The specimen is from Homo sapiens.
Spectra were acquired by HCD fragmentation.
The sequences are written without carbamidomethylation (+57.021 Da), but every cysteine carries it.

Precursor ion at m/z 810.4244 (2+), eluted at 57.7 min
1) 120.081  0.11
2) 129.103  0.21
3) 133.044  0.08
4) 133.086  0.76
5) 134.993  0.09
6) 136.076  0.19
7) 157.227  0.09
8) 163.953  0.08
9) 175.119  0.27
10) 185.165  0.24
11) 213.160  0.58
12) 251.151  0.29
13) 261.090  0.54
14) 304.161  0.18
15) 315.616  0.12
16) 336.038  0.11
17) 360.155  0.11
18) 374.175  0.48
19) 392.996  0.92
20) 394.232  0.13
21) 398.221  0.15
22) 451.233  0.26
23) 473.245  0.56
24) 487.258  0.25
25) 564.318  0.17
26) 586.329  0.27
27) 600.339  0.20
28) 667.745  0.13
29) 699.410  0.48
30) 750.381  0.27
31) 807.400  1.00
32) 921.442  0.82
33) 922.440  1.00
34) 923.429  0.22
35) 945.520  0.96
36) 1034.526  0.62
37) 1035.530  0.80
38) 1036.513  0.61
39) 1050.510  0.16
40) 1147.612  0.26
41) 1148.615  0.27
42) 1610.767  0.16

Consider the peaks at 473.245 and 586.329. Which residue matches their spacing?
The gap amounts to 113.084; the matching residue is leucine or isoleucine (L/I) at residue mass 113.084.

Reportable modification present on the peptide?
Nope.

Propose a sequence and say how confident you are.
1. LVMELLNGGELFER (99%)

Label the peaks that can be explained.
y1 +R 175.119
y2 +E 304.161
y3 +F 451.233
y4 +L 564.318
y6 +GE 750.381
y7 +G 807.400
y8 +N 921.442
y9 +L 1034.526
y10 +L 1147.612
b2 +LV 213.160
b4 +ME 473.245
b5 +L 586.329
b6 +L 699.410
a2 185.165
int(ME) 261.090
int(MEL) 374.175
int(MELL) 487.258
immonium F 120.081
y9 iso1 1035.530
y10 iso1 1148.615